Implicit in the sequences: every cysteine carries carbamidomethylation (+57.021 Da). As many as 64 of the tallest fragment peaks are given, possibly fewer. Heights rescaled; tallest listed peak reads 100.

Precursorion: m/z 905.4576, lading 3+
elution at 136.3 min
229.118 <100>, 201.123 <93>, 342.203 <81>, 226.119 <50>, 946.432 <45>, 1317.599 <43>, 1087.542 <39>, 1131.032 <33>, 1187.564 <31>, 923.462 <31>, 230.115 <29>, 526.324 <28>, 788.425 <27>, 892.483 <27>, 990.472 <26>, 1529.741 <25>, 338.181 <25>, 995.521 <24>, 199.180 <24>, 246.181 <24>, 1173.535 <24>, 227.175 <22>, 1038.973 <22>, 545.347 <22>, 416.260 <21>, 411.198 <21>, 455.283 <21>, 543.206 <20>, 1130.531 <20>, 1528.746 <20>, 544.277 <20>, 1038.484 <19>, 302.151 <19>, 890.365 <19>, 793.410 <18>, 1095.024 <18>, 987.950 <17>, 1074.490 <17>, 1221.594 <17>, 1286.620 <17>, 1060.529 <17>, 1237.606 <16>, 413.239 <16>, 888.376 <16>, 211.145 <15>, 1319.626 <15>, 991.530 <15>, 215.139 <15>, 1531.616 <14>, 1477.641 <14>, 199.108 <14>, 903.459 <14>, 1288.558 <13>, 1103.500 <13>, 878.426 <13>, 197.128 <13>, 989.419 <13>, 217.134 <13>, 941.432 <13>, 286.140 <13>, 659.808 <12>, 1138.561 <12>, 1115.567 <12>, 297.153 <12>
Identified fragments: 246.18 y2 +VK; 545.35 y4 +WL; 788.43 y7 +GAD; 903.46 y8 +N(deam); 990.47 y9 +S; 1087.54 y10 +P; 544.28 y10^2; 987.95 y18^2; 1038.48 y19^2 +T; 1095.02 y20^2 +L; 1130.53 y21^2 +A; 229.12 b2 +DI; 342.20 b3 +I; 455.28 b4 +L; 526.32 b5 +A; 1528.75 b14; 878.43 y16-NH3^2; 201.12 a2; 543.21 internal-PSN(deam)GAD; 1131.03 y21^2 iso1; 1529.74 b14 iso1
Sequence: DIILALTSDEERGDVPSN(deam)GADWLVK - 98%
Modified residues: deamidation on N18
Molecular formula: C118H188N30O43
Monoisotopic mass: 2713.3447 Da
Precursor error: +2.3 ppm
Share of listed intensity explained: 44%
Backbone bonds with an ion: 13 of 24
Source protein: Peptidase M20 dimerisation domain-containing protein (Rmet_3665, Q1LH39)
Protein's organism: Cupriavidus metallidurans

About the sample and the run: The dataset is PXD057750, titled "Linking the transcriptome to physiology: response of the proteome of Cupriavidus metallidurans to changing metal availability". Sample origin: Cupriavidus metallidurans CH34. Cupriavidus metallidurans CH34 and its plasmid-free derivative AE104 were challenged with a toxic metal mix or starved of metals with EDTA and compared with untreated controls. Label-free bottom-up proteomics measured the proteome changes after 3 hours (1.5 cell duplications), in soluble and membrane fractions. Recorded for this sample: medium: Tris-buffered mineral salt medium with sodium gluconate. Digestion of the proteins employed trypsin. Mass spectrometer Orbitrap Exploris 480, fragmentation HCD.